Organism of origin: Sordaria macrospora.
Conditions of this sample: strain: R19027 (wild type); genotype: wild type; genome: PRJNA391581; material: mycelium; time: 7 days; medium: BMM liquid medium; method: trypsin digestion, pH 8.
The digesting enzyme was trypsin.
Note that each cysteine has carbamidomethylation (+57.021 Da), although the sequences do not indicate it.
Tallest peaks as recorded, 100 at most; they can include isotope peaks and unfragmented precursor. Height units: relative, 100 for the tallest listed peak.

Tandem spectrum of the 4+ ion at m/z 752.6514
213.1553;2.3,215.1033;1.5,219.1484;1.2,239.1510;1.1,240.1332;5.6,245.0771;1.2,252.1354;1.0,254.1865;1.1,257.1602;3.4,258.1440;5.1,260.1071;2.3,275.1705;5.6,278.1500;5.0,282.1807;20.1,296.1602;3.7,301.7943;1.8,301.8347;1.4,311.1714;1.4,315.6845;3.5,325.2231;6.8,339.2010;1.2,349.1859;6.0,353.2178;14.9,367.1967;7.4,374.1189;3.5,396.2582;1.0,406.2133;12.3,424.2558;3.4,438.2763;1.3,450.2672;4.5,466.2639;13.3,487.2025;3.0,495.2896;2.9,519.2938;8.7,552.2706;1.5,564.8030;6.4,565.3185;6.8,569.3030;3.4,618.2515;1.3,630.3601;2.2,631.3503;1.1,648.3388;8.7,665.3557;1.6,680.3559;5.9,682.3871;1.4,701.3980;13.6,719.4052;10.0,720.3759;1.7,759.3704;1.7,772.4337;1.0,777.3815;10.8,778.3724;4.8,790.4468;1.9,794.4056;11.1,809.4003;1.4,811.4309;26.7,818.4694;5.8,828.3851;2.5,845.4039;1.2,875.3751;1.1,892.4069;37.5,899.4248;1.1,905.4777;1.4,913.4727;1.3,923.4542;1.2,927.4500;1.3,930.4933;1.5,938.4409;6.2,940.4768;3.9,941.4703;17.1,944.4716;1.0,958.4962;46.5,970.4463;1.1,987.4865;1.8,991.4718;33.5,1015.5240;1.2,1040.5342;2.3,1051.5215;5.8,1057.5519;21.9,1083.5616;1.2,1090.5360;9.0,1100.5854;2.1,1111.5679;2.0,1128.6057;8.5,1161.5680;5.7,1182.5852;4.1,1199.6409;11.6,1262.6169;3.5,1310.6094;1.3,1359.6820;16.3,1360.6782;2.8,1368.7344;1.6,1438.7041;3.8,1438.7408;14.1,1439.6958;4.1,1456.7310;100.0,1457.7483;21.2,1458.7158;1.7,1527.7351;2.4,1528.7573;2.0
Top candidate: LVGNNALEFVAAPALAPPTAVVDEELMQK 0.99
Modified residues: none; Calculated mass: 3006.5736 Da; Mass error: +1.0 ppm; Backbone bonds with an ion: 20 of 28; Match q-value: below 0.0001; Measured neutral mass: 3006.576 Da; Residues whose order the peaks leave open: L1-V2, G3-A6, P13-A16, Q28-K29
Labelled peaks:
| m/z | ion |
|---|---|
| 275.17 | y(2) |
| 406.21 | y(3) |
| 519.29 | y(4) |
| 648.34 | y(5) |
| 777.38 | y(6) |
| 892.41 | y(7) |
| 991.47 | y(8) |
| 1090.54 | y(9) |
| 1161.57 | y(10) |
| 1262.62 | y(11) |
| 1359.68 | y(12) |
| 1456.73 | y(13) |
| 213.16 | b(2) |
| 569.30 | b(6) |
| 682.39 | b(7) |
| 811.43 | b(8) |
| 958.50 | b(9) |
| 1057.55 | b(10) |
| 1128.61 | b(11) |
| 1199.64 | b(12) |
| 257.16 | y(2)-H2O |
| 258.14 | y(2)-NH3 |
| 759.37 | y(6)-H2O |
| 875.38 | y(7)-NH3 |
| 1438.74 | y(13)-H2O |
| 1439.70 | y(13)-NH3 |
| 367.20 | b(4)-NH3 |
| 552.27 | b(6)-NH3 |
| 665.36 | b(7)-NH3 |
| 794.41 | b(8)-NH3 |
| 941.47 | b(9)-NH3 |
| 1040.53 | b(10)-NH3 |
| 1111.57 | b(11)-NH3 |
| 215.10 | internal VD |
| 240.13 | internal AAP |
| 245.08 | internal DE |
| 260.11 | internal MQ |
| 278.15 | internal PPT-H2O |
| 282.18 | internal PAL |
| 296.16 | internal PPT |
| 311.17 | internal AAPA |
| 339.20 | internal VAAP |
| 353.22 | internal APAL |
| 374.12 | internal DEE |
| 450.27 | internal PALAP |
| 466.26 | internal PPTAV |
| 487.20 | internal DEEL |
| 1360.68 | y(12) M+1 |